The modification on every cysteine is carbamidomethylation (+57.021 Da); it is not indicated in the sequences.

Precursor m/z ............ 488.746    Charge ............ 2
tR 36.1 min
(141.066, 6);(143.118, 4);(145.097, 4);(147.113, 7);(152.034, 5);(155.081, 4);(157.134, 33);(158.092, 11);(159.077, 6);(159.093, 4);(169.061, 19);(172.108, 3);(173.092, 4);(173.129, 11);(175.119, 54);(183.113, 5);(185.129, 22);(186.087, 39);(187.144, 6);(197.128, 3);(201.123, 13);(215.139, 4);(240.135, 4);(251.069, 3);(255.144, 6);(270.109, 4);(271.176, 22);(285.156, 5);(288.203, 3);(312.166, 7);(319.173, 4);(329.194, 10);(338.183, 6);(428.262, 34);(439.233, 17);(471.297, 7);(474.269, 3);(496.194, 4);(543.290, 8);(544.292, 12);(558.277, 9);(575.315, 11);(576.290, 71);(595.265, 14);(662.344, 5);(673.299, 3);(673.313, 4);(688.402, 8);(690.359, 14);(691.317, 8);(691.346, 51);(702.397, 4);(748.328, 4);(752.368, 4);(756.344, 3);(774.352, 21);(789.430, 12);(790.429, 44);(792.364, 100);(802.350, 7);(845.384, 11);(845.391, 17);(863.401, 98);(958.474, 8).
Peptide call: IATDHTYR - 0.99
Intensity explained: 50% | Cleavages seen: 7 of 7 | Source protein: Collagen alpha-1(VI) chain (COL6A1, P12109) | Measured neutral mass: 975.477 Da | Residues whose order the peaks leave open: none
Peak identities:
145.10 → int(AT-CO)
155.08 → int(AT-H2O)
157.13 → a2+
158.09 → y1-NH3+
173.09 → int(AT)
175.12 → y1+
185.13 → b2+
338.18 → y2+
439.23 → y3+
558.28 → y4-H2O+
576.29 → y4+
673.30 → y5-H2O+
691.32 → y5+
774.35 → y6-H2O+
792.36 → y6+
845.39 → y7-H2O+
863.40 → y7+

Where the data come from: Sample: Homo sapiens. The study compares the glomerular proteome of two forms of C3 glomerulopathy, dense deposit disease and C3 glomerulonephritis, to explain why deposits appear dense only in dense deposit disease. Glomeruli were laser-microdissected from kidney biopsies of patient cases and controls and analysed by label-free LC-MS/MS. The sample: material: laser-microdissected glomeruli (FFPE kidney biopsy); clinical group: dense deposit disease. Proteins were proteolysed with trypsin.